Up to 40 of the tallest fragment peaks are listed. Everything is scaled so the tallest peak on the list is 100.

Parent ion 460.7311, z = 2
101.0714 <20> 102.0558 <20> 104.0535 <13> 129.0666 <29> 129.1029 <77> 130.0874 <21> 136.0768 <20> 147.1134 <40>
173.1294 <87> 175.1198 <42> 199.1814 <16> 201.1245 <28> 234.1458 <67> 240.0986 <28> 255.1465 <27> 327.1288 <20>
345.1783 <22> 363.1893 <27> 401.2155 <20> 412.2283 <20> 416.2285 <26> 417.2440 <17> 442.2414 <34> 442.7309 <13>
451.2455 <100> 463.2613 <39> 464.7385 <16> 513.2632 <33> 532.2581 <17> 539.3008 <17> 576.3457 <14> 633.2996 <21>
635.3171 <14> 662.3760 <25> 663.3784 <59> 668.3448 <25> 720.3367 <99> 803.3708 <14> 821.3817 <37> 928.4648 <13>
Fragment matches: 720.3367 y6, 173.1294 a2, 175.1198 y1, 201.1245 b2, 633.2996 y5, 401.2155 y3, 102.0558 immonium E, 532.2581 y4, 104.0535 immonium M
Likeliest peptide: SLSTMPER [99%]
Formula: C37H65N11O14S
Share of listed intensity explained: 27%
From protein: ParE toxin of type II toxin-antitoxin system, parDE (DEACI_2611, A0A8S0WZL2)
Protein's organism: Acididesulfobacillus acetoxydans
Residues the ladder does not order: S1-L2, P6-E7

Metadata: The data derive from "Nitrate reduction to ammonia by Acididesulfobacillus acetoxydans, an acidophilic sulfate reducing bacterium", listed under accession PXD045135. Organism of origin: Acididesulfobacillus acetoxydans. Proteolysis: trypsin. The mass spectrometer used was Orbitrap Exploris 480, with HCD as the fragmentation method.